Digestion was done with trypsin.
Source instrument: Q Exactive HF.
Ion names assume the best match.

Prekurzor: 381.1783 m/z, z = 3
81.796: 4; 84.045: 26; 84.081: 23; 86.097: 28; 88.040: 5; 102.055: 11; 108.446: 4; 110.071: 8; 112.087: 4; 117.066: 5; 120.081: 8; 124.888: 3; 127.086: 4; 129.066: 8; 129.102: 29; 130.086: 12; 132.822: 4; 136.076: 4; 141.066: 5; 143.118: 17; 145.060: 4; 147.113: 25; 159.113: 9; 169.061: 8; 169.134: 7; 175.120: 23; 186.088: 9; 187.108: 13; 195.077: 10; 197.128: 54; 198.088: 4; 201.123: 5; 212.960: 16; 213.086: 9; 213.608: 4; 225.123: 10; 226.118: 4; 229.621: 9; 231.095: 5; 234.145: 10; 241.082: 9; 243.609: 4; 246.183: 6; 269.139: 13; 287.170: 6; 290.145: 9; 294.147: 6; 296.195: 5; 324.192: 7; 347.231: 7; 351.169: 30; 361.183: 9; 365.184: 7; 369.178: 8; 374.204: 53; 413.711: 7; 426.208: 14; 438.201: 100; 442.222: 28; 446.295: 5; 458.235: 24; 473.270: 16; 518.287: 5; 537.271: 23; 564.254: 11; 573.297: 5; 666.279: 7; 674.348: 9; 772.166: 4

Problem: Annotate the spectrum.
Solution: {"175.120": "y1 +R", "290.145": "y2 +D", "361.183": "y3 +A", "458.235": "y4 +P", "229.621": "y4++", "365.184": "y6++ +RD", "413.711": "y7++ +P", "442.222": "y8++ +G", "241.082": "b2-H2O", "666.279": "b6-H2O", "102.055": "a1", "231.095": "a2", "84.045": "imm E-H2O", "88.040": "imm D", "112.087": "imm R-NH3"}

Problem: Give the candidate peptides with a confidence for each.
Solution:
#1 EEGPRDPADR (99%)

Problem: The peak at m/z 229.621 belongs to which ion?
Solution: The ion at m/z 229.621 is y4++, corresponding to the last 4 residues (PADR), charge 2+.